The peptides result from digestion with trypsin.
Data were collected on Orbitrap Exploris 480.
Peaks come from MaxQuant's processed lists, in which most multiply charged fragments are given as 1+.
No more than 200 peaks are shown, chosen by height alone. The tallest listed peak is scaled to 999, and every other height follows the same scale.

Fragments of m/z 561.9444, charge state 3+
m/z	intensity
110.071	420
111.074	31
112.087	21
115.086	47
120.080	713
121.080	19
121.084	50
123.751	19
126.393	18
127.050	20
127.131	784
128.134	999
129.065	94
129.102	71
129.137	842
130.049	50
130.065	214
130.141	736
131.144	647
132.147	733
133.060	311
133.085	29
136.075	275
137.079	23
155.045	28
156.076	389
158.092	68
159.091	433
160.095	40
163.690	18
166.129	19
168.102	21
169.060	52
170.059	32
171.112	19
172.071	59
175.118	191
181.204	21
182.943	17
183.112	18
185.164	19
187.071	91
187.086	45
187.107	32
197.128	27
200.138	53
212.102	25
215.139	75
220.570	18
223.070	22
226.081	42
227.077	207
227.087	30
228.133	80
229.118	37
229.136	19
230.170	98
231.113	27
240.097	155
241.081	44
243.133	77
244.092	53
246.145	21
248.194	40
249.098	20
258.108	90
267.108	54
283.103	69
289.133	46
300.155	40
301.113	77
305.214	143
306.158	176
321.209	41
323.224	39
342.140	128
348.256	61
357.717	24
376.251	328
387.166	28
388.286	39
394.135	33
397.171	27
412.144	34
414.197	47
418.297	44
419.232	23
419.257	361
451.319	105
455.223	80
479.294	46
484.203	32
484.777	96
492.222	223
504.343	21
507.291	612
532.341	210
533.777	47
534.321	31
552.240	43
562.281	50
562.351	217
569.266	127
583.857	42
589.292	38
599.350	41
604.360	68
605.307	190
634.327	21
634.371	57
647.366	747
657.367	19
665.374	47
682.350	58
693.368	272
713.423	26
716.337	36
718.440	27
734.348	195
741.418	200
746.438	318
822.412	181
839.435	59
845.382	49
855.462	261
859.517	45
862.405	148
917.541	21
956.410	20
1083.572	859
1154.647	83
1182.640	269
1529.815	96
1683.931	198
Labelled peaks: R-NH3 immonium at 112.087, tag reporter at 127.131, tag reporter at 128.134, tag reporter at 129.137, tag reporter at 130.141, tag reporter at 131.144, tag reporter at 132.147, y1-NH3 at 158.092, W immonium at 159.091, W immonium 13C at 160.095, y1 at 175.118, y2-NH3 at 289.133, int. ELG at 300.155, whole tag at 305.214, y2 at 306.158, a1 at 348.256, b1 at 376.251, a2 at 479.294, y4 at 492.222, b2 at 507.291, y5 at 605.307, a3 at 665.374, b3 at 693.368, y6-H2O at 716.337, y6 at 734.348, b4 at 822.412, y7-NH3 at 845.382, y7 at 862.405
Proposed peptides: {"[+304.2071]-AMWEQELGEMR": "99%"}
Mods: a TMTpro tag on the N-terminus
Formula: C66[13C]7H115N17[15N]2O22S2
Calculated monoisotopic mass: 1682.8081 Da
Backbone bonds with an ion: 9 of 10
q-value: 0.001
Precursor neutral mass: 1682.811 Da